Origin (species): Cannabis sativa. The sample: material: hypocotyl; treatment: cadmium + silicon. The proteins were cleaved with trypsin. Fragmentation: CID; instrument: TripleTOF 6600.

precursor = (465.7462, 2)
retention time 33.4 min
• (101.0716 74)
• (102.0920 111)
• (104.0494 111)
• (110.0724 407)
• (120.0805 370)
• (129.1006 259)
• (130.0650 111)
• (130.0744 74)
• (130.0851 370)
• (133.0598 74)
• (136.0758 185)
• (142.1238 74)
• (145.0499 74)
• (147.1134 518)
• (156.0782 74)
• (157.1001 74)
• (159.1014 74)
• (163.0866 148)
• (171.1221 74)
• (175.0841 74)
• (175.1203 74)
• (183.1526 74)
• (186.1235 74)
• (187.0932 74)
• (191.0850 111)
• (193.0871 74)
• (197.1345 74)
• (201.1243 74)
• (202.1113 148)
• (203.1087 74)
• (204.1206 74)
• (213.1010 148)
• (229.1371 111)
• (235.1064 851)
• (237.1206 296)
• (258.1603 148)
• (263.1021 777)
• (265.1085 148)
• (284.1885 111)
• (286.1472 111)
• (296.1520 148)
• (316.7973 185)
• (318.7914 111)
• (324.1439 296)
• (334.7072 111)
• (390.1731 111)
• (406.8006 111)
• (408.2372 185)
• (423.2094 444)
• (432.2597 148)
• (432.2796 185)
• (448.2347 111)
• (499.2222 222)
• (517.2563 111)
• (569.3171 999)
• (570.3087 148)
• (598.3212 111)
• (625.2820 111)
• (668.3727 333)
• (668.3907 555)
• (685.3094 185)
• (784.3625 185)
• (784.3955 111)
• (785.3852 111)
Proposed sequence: DFVHWVK
Estimated confidence: 0.99
Modified residues: none
Molecular formula: C46H63N11O10
Intensity explained: 53%
Cleavages seen: 6 of 6
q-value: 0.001
Residues whose order the peaks leave open: none
Annotation: 569.3171 (y4), 235.1064 (a2), 263.1021 (b2), 668.3907 (y5), 147.1134 (y1), 110.0724 (H immonium), 120.0805 (F immonium), 130.0851 (y1-17), 324.1439 (internal HW), 129.1006 (y1-18), 499.2222 (b4), 408.2372 (y6(2+)), 685.3094 (b5), 784.3625 (b6), 296.1520 (internal HW-28), 432.2597 (y3)